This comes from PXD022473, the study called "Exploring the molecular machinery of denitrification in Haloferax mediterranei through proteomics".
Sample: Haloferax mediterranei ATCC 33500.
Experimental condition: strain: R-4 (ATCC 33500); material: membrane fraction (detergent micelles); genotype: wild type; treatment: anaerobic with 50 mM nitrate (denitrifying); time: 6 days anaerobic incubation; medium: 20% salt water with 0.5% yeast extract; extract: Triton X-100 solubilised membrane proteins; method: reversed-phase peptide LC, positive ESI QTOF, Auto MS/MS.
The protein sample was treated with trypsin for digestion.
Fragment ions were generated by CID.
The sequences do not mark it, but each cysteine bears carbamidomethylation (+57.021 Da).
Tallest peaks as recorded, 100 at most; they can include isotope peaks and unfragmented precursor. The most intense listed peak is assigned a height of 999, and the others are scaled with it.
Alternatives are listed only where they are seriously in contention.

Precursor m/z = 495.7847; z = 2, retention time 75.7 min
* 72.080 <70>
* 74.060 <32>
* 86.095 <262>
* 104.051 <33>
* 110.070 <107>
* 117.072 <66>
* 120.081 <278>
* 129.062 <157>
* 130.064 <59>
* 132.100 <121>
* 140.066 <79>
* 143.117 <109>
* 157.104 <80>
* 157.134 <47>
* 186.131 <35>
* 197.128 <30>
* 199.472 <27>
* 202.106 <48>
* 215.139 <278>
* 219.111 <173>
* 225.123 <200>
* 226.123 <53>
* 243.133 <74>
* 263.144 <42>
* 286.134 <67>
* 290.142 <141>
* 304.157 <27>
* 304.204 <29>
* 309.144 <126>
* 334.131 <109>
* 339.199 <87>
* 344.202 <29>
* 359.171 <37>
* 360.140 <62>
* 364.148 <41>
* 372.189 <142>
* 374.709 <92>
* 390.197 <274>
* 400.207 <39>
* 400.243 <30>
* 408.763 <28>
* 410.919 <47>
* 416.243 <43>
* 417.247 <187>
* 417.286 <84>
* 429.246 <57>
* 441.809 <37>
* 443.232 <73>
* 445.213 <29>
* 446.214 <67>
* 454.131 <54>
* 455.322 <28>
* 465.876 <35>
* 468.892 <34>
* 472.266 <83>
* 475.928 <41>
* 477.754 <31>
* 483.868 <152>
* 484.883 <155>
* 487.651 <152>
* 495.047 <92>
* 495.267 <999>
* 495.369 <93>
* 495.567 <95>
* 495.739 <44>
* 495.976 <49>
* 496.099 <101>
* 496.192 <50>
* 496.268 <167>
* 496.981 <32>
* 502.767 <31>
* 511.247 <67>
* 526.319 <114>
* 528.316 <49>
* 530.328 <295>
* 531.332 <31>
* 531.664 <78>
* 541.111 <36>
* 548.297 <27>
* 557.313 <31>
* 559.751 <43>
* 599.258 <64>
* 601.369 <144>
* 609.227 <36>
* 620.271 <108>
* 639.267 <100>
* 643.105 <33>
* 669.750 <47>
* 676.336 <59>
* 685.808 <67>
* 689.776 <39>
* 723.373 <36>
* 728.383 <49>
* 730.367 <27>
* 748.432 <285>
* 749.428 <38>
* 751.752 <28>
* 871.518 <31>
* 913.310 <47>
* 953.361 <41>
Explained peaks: 304.157 y2 +ER, 417.247 y3 +L, 530.328 y4 +I, 601.369 y5 +A, 748.432 y6 +F, 243.133 b2 +EI, 390.197 b3 +F, 225.123 b2-H2O, 372.189 b3-H2O, 443.232 b4-H2O, 215.139 a2, 86.095 imm L/I, 120.081 imm F, 531.332 y4 13C
Putative peptide: EIFAILER - near certain, 99%
Modifications: none
Monoisotopic mass: 989.5546 Da
Precursor mass error: +0.3 ppm
Backbone bonds with an ion: 5 of 7
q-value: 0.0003
Order taken from the database: E1-I2, E7-R8